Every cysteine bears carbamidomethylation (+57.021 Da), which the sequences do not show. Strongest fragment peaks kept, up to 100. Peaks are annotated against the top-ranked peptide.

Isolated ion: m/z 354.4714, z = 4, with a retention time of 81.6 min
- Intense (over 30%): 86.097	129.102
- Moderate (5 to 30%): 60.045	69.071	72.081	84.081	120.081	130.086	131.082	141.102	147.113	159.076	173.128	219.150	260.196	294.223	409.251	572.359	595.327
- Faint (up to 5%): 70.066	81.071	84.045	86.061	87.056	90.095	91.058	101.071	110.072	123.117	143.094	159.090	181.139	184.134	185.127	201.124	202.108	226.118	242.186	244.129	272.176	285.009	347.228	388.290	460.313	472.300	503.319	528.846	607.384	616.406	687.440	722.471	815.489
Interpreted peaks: 147.11 -> y1, 260.20 -> y2, 388.29 -> y3, 503.32 -> y4, 616.41 -> y5, 687.44 -> y6, 815.49 -> y7, 472.30 -> y8++, 528.85 -> y9++, 572.36 -> y10++, 201.12 -> b2, 129.10 -> y1-H2O, 130.09 -> y1-NH3, 242.19 -> y2-H2O, 173.13 -> a2, 60.05 -> immonium S, 84.05 -> immonium Q-NH3, 84.08 -> immonium K-NH3, 86.10 -> immonium L/I, 101.07 -> immonium Q
Proposed sequence: ISASLKQALDKLK
ID confidence: very high, 99%
Formula: C63H115N17O19; Calculated mass: 1413.8555 Da; Mass error: +0.7 ppm; Cleavages seen: 11 of 12; Source protein: Cysteine and histidine-rich domain-containing protein 1 (CHORDC1, Q9UHD1); Measured neutral mass: 1413.856 Da; Order taken from the database: I1-S2

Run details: Biological source: Homo sapiens. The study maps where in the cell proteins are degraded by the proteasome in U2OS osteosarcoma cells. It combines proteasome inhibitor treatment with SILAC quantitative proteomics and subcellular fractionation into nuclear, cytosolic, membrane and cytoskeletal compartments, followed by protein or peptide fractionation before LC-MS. Experimental condition: strain: U2OS; material: cells; method: SILAC labelling, Q Exactive. Protease used: trypsin. How were the ions fragmented? By HCD.